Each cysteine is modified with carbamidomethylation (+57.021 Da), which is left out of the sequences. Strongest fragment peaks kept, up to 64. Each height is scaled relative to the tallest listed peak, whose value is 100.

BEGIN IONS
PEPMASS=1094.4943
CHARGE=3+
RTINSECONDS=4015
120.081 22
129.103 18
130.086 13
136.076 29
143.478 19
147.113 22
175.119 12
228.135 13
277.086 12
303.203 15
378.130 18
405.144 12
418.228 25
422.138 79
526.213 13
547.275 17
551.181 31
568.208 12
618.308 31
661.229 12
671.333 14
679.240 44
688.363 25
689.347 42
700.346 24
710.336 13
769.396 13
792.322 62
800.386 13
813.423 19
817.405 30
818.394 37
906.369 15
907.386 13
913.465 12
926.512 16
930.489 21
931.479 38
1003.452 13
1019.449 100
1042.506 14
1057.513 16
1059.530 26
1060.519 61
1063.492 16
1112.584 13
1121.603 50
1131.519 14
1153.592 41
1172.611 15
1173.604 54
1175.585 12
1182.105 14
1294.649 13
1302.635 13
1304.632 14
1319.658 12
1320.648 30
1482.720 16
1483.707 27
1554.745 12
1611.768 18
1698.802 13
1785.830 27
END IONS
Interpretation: QYMEQLNIFDDVSSGAYM(ox)LELEAAEN(deam)GVK (prob. 70%); alternatively QYM(ox)EQLNIFDDVSSGAYMLELEAAEN(deam)GVK (prob. 20%)
From protein: Chromosome condensation protein dpy-27 (dpy-27, P48996)
Peak labels (first sequence): 147.11 [y(1)]; 303.20 [y(3)]; 418.23 [y(4)]; 547.28 [y(5)]; 618.31 [y(6)]; 689.35 [y(7)]; 818.39 [y(8)]; 931.48 [y(9)]; 1060.52 [y(10)]; 1173.60 [y(11)]; 1320.65 [y(12)]; 1483.71 [y(13)]; 1554.75 [y(14)]; 1611.77 [y(15)]; 1698.80 [y(16)]; 1785.83 [y(17)]; 1131.52 [y(21)²⁺]; 129.10 [y(1)-H2O]; 130.09 [y(1)-NH3]; 671.33 [y(7)-H2O]; 800.39 [y(8)-H2O]; 913.47 [y(9)-H2O]; 1042.51 [y(10)-H2O]; 1302.64 [y(12)-H2O]; 1003.45 [b(8)-NH3]; 228.14 [int. LN]; 378.13 [int. FDD]; 120.08 [imm. F]; 136.08 [imm. Y]

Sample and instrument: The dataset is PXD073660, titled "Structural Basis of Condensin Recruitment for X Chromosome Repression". The sample was taken from Caenorhabditis elegans. Conditions of this sample: treatment: BS3 cross-linking; dose: 0.5 mM BS3; extract: in-gel trypsin digest of cross-linked bands. The proteins underwent trypsin digestion. The data come from Orbitrap Ascend.